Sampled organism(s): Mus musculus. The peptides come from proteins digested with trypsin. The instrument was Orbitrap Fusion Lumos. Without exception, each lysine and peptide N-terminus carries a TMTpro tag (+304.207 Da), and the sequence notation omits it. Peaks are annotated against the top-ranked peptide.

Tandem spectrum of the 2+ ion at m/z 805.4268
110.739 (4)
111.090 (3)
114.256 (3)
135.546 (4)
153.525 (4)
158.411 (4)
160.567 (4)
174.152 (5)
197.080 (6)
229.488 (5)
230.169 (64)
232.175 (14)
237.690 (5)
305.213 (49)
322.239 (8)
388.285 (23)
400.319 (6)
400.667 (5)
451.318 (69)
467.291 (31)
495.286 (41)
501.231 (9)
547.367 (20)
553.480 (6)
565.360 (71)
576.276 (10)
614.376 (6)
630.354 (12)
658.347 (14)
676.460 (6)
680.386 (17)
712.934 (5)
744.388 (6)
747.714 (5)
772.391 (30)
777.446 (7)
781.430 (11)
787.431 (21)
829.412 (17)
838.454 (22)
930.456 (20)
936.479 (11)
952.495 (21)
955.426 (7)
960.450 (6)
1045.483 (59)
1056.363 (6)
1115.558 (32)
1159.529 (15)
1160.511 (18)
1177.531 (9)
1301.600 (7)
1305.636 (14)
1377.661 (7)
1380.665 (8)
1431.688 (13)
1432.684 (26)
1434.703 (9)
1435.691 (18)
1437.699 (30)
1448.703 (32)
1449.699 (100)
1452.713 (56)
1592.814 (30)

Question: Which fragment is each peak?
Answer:
ion	m/z
whole tag	305.213
y1	451.318
a1	467.291
b1	495.286
y2	565.360
a2	630.354
b2	658.347
y3	680.386
a3	744.388
b3	772.391
y4	781.430
b4	829.412
y5	838.454
b5	930.456
y6	952.495
b6	1045.483
y7	1115.558
b7	1159.529

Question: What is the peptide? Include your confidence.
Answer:
1. W[+3.9949]YNGTDNK: 0.90